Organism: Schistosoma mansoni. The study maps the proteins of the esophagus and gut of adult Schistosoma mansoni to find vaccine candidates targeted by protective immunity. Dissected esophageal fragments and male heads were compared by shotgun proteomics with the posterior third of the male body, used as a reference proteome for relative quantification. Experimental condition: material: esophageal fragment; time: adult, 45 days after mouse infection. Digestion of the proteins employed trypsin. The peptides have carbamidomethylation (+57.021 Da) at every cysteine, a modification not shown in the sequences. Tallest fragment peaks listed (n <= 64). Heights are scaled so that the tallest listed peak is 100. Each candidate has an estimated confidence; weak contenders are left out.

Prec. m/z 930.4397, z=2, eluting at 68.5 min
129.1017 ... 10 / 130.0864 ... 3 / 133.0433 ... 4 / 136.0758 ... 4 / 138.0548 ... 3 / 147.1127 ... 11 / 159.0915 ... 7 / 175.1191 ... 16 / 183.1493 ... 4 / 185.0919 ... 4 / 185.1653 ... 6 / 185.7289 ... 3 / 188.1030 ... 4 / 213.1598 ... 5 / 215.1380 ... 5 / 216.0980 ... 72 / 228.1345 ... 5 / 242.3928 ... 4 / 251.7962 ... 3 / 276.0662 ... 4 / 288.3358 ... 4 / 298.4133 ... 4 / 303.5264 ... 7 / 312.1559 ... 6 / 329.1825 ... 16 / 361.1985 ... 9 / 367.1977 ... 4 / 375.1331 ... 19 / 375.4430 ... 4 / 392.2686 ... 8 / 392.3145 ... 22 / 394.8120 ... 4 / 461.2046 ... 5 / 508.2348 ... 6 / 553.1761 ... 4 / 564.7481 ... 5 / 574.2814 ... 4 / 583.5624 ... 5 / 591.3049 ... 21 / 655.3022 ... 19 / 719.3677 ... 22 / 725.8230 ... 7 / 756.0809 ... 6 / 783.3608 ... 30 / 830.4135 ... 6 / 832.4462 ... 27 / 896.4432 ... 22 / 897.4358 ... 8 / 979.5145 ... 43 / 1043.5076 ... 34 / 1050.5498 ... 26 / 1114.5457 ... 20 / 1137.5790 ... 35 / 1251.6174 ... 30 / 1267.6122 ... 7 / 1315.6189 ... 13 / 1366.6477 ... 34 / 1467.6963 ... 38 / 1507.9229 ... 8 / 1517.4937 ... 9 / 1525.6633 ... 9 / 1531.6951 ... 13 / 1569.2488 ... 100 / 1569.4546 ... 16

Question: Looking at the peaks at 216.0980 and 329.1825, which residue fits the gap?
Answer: Gap: 113.0845 | Match: leucine or isoleucine (L/I) | Residue mass: 113.0841

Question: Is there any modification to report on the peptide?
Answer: Yes, specifically oxidation on M13.

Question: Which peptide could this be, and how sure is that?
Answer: TNLTDNSAFLQFM(+15.99)WR (prob. 99%)

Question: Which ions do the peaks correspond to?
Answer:
m/z 216.10: b2
m/z 979.51: y7-CH4SO
m/z 1467.70: y12-CH4SO
m/z 1137.58: y9-CH4SO
m/z 1043.51: y7
m/z 1366.65: y11-CH4SO
m/z 783.36: y5
m/z 832.45: y6-CH4SO
m/z 1050.55: y8-CH4SO
m/z 896.44: y6
m/z 719.37: y5-CH4SO
m/z 591.30: y4-CH4SO
m/z 1114.55: y8
m/z 655.30: y4
m/z 329.18: b3
m/z 175.12: y1
m/z 1531.70: y12
m/z 1315.62: y10
m/z 361.20: y2
m/z 159.09: imm(W)
m/z 508.23: y3
m/z 312.16: b3-NH3
m/z 188.10: a2